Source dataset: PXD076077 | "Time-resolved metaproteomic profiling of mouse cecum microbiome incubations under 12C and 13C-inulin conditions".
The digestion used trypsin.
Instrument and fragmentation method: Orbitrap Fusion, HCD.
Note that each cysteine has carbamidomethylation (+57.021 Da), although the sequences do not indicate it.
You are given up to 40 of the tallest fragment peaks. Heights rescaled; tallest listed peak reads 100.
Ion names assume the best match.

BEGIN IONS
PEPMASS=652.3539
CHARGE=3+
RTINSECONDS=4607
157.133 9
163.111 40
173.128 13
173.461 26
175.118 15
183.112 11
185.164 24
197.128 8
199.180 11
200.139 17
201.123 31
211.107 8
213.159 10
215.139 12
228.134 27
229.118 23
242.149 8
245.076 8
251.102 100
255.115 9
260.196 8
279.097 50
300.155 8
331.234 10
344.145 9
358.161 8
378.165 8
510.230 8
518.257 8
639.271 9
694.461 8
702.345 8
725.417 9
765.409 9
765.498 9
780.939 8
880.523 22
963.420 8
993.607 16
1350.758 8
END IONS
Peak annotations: 260.196 [y2 +LK] | 331.234 [y3 +A] | 694.461 [y6 +HIL] | 765.498 [y7 +A] | 880.523 [y8 +D] | 993.607 [y9 +I] | 1350.758 [y12 +EDL] | 725.417 [y13++ +V] | 279.097 [b2 +DY] | 378.165 [b3 +V] | 780.939 [y14-NH3++] | 251.102 [a2] | 200.139 [int. VQ-CO] | 201.123 [int. VE-CO] | 211.107 [int. VE-H2O] | 228.134 [int. VQ] | 229.118 [int. VE] | 245.076 [int. ED] | 300.155 [int. IDA] | 344.145 [int. VED] | 358.161 [int. EDL]
Best hit: DYVQVEDLIDAHILALK, probability 0.99
Modified residues: none | Error: -0.7 ppm | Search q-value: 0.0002 | Measured neutral mass: 1954.040 Da